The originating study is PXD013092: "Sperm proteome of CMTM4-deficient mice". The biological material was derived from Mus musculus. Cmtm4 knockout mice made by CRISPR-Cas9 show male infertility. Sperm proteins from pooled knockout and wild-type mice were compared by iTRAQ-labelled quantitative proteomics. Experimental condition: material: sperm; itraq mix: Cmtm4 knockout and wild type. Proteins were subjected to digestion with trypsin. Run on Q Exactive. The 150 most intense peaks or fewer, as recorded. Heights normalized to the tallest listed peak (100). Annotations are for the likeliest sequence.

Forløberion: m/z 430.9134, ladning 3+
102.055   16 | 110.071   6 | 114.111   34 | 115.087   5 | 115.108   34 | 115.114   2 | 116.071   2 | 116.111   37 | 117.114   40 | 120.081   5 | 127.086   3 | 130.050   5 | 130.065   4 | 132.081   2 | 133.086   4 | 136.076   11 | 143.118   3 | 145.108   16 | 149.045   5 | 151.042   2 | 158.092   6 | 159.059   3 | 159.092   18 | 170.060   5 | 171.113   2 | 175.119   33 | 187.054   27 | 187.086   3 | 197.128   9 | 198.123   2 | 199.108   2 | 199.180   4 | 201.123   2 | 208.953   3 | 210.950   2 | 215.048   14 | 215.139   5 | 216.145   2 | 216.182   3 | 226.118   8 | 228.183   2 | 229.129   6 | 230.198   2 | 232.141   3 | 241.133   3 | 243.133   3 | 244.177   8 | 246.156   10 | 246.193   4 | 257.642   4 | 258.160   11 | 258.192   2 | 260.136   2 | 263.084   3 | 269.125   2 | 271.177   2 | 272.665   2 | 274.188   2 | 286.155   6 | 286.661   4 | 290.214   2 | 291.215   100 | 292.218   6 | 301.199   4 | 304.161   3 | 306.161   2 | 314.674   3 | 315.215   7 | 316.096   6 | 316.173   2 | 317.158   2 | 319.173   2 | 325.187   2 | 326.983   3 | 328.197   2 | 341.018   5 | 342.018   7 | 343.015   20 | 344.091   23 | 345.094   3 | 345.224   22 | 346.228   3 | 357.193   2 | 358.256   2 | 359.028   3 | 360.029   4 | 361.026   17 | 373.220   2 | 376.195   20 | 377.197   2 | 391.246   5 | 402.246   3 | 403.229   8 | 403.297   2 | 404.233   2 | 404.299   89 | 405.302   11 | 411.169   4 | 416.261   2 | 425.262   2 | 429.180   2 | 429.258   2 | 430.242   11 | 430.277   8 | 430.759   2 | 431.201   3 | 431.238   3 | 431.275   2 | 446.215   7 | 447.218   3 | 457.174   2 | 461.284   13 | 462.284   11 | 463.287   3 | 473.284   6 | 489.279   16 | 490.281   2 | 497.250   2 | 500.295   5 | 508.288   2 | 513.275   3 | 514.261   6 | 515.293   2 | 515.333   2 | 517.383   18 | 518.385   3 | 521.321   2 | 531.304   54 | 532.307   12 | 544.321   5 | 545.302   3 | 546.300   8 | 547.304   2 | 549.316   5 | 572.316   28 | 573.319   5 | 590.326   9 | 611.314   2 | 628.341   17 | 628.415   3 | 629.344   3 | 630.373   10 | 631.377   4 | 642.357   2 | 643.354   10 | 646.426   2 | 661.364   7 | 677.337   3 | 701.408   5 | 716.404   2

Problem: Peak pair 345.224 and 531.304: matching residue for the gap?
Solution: Gap of 186.080 observed, consistent with residue mass 186.079 for tryptophan (W).

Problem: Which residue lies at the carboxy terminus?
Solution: Arginine, written R.

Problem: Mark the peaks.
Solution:
531.304 y4
117.114 reporter ion
116.111 reporter ion
115.108 reporter ion
114.111 reporter ion
175.119 y1
572.316 b5-H2O
345.224 y3
376.195 b3
159.092 immonium W
489.279 b4
145.108 intact tag
461.284 a4
532.307 y4 iso1
630.373 y5
246.156 y2
643.354 b6-H2O
590.326 b5
661.364 b6
229.129 y2-NH3
158.092 y1-NH3
701.408 y6
573.319 b5-H2O iso1
257.642 y4-NH3++
631.377 y5 iso1
232.141 b1
346.228 y3 iso1
328.197 y3-NH3
490.281 b4 iso1
115.114 reporter ion
357.193 internal AVW
377.197 b3 iso1
319.173 b2

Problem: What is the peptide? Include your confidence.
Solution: {"(+144.10)-SSGLTAVWVAR": "99%"}

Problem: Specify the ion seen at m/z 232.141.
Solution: That peak, m/z 232.141, is b1: the first residue (S), charge 1+.

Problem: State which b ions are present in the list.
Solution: b1, b2, b3, b4, b5 and b6.

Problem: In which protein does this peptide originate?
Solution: Coatomer subunit alpha (Copa, Q8CIE6), residues 413 to 423.

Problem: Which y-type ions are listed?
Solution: y1, y2, y3, y4, y5 and y6.